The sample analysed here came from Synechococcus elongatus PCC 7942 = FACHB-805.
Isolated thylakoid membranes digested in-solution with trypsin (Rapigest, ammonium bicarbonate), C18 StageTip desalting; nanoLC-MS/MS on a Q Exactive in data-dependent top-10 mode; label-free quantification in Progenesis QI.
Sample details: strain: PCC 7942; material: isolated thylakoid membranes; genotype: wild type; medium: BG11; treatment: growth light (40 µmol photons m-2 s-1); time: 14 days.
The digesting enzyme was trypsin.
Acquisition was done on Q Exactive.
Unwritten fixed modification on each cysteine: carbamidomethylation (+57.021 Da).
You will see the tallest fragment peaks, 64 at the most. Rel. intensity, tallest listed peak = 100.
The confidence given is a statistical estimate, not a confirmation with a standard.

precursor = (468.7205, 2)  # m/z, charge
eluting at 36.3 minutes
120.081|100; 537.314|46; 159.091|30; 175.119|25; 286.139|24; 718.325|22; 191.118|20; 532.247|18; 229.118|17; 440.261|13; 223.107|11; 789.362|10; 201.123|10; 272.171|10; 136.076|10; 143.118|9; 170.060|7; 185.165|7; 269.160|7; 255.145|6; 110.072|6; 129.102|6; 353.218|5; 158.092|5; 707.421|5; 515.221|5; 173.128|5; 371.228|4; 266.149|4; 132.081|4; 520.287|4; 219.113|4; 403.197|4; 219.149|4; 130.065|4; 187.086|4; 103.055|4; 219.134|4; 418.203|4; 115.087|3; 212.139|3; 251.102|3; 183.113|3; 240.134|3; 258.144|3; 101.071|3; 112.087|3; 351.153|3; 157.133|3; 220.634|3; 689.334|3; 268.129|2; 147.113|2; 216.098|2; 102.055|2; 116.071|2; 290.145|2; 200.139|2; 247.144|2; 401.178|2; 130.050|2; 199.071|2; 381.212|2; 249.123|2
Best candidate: FAWNQDR (99%)
Formula: C42H57N13O12 | Calculated monoisotopic mass: 935.4250 Da | Error: +1.6 ppm | Bond coverage: 6 of 6 | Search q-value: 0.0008 | Measured neutral mass: 935.426 Da | Order not fixed by the main ion series: none
Fragment matches:
101.07 imm(Q)
112.09 imm(R-NH3)
120.08 imm(F)
158.09 y1-NH3+
159.09 imm(W)
175.12 y1+
191.12 a2+
219.11 b2+
290.15 y2+
351.15 y5-NH3++
401.18 y3-NH3+
418.20 y3+
515.22 y4-NH3+
532.25 y4+
718.33 y5+
789.36 y6+
Probable second peptide in the scan: LDGIPPAPR (2+), giving b2+ 229.12, y2+ 272.17, b3+ 286.14, y4+ 440.26, y5+ 537.31, y7+ 707.42